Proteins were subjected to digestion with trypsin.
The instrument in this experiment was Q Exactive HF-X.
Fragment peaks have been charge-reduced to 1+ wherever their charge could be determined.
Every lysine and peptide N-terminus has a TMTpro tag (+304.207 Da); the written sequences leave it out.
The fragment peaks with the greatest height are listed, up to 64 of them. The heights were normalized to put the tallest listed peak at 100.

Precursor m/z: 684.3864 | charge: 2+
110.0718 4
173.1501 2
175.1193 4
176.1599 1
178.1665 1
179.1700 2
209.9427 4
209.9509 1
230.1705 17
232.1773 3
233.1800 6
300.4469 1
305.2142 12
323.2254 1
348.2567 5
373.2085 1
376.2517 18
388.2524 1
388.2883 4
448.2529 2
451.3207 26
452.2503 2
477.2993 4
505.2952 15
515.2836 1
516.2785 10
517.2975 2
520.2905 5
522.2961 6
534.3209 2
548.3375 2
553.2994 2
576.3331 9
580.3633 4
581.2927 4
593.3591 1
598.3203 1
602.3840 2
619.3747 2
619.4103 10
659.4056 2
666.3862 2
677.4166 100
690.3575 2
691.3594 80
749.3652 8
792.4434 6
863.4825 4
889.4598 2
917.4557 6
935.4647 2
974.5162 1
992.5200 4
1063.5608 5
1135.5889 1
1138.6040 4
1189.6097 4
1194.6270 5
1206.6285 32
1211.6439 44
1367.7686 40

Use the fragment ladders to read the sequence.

A neutral mass of 1366.758 Da follows from the precursor at m/z 684.3864 with charge 2+.

y series | from C-terminus | start H2O + H+ (19.018):
y1 451.3207: +432.3029 = K(+304.21)
y2 580.3633: +129.0426 = E
y3 677.4166: +97.0533 = P
y4 792.4434: +115.0268 = D
y5 863.4825: +71.0391 = A
y6 992.5200: +129.0375 = E
MH+ minus the last y ion: 375.25 = A with the terminal +304.21

b ladder from the N-terminus, baseline proton = 1.007:
b1 376.2517: +375.2444 = A with the terminal +304.21
b2 505.2952: +129.0435 = E
b3 576.3331: +71.0379 = A
b4 691.3594: +115.0263 = D
b6 917.4557: +226.0963 = possibly E + P (order not shown)
From the end of the b ladder to the whole peptide (MH+, less water): 432.30 = K(+304.21)

Match = AEADPEK, mass (calc.) = 1366.759 Da.

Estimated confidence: 0.99
Annotated peaks: 451.3207 = y(1) +K; 580.3633 = y(2) +E; 677.4166 = y(3) +P; 792.4434 = y(4) +D; 863.4825 = y(5) +A; 992.5200 = y(6) +E; 376.2517 = b(1) +A; 505.2952 = b(2) +E; 576.3331 = b(3) +A; 691.3594 = b(4) +D; 917.4557 = b(6) +PE; 659.4056 = y(3)-H2O; 974.5162 = y(6)-H2O; 348.2567 = a(1); 477.2993 = a(2); 548.3375 = a(3); 889.4598 = a(6); 1367.7686 = precursor; 305.2142 = intact tag